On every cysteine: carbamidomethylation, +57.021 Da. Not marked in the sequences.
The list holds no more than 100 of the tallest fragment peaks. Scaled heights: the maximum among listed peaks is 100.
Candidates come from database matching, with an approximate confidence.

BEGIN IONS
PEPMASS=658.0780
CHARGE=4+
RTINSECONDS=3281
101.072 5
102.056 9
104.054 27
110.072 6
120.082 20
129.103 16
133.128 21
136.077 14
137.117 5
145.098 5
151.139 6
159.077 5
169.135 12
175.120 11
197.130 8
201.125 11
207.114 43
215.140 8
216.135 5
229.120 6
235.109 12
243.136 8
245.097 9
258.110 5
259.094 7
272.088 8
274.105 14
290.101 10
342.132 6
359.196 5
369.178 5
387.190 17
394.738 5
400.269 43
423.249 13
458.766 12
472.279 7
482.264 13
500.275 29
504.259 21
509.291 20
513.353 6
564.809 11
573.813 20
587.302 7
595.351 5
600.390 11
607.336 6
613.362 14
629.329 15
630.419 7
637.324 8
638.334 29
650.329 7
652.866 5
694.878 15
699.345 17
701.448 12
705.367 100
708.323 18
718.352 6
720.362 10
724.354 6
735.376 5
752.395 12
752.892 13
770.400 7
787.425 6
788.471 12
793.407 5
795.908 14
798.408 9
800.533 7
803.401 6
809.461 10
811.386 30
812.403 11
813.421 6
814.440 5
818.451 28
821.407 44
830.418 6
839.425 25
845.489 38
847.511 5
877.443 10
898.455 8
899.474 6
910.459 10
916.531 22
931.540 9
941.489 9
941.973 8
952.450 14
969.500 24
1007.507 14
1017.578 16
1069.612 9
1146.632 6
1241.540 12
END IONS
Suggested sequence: SFSKEELMSSDLEETAGSTSIPKR
Assignment confidence: 0.99
Other contenders: none
Formula: C110H181N29O43S
Explained intensity: 52%
Bond coverage: 17 of 23
Species: Homo sapiens
Precursor neutral mass: 2628.283 Da
Stretches of unproven order: S1-F2, S3-E6, S18-T19, P22-K23
Assigned peaks: [(821.407, "b7"), (207.114, "a2"), (400.269, "y3"), (845.489, "y8"), (638.334, "y12++"), (500.275, "int. KEEL"), (104.054, "imm M"), (839.425, "y16++"), (916.531, "y9"), (573.813, "y11++"), (120.082, "imm F"), (509.291, "y10++"), (708.323, "b6"), (387.190, "int. KEE"), (1017.578, "y10"), (694.878, "y13++"), (629.329, "y12-H2O++"), (952.450, "b8"), (795.908, "y15++"), (423.249, "y8++"), (752.892, "y14++ M+1"), (752.395, "y14++"), (235.109, "b2"), (458.766, "y9++"), (1241.540, "b11"), (788.471, "y7"), (175.120, "y1"), (600.390, "y5"), (201.125, "int. SI"), (564.809, "y11-H2O++"), (290.101, "int. SSD"), (102.056, "imm E"), (215.140, "int. EL-CO"), (243.136, "int. EL"), (272.088, "int. SSD-H2O"), (259.094, "int. EE"), (803.401, "b7-H2O"), (830.418, "y16-H2O++"), (229.120, "int. DL"), (513.353, "y4"), (369.178, "int. KEE-H2O"), (216.135, "int. SK"), (394.738, "y7++")]

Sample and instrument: The sample originates from Homo sapiens. Sample details: extract: whole proteome; method: triplex SILAC (light/medium/heavy), basic reversed-phase fractionation, Q Exactive; silac mix: light DMSO, medium lenalidomide 1 uM, heavy lenalidomide 10 uM; fraction: 22. Proteins were cut into peptides with trypsin. Fragmentation type: HCD.